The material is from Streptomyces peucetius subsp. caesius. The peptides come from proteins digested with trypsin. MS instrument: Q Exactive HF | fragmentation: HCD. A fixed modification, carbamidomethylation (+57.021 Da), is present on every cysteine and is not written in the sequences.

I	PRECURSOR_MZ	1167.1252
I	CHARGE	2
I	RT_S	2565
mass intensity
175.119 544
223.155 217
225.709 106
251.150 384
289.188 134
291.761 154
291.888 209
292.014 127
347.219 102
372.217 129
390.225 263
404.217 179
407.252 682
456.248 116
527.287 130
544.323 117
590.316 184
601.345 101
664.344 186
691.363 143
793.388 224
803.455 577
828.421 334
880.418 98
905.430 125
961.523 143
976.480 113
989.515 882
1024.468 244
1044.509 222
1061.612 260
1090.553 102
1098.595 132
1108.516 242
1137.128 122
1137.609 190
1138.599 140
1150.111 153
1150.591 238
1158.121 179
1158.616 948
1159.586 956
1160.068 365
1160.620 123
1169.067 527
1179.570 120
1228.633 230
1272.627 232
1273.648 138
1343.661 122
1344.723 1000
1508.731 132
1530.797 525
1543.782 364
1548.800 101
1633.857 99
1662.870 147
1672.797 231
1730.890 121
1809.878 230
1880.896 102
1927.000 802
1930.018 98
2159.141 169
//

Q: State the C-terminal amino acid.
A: Arginine, written R.

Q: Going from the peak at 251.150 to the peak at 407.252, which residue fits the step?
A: Spacing 156.102 -> arginine (R), residue mass 156.101.

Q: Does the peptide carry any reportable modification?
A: No modifications to list.

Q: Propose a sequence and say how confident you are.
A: HLRPVAEGEPGELYIAGGQLAR (confident)

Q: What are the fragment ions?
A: 1344.723 -> y(13) | 1158.616 -> precursor-NH3 2+ | 989.515 -> b(9) | 1927.000 -> y(19) | 407.252 -> b(3) | 803.455 -> b(7) | 175.119 -> y(1) | 1530.797 -> y(15) | 251.150 -> b(2) | 390.225 -> b(3)-NH3 | 1061.612 -> y(10) | 1272.627 -> b(12) | 223.155 -> a(2) | 664.344 -> y(13)-NH3 2+ | 1158.121 -> precursor-H2O 2+ | 2159.141 -> b(21) | 961.523 -> a(9) | 1098.595 -> y(21) 2+ | 527.287 -> y(5)-NH3 | 1730.890 -> y(17) | 544.323 -> y(5) | 601.345 -> y(6) | 1548.800 -> b(14)

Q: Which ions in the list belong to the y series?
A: y1, y5, y6, y10, y13, y15, y17, y19 and y21.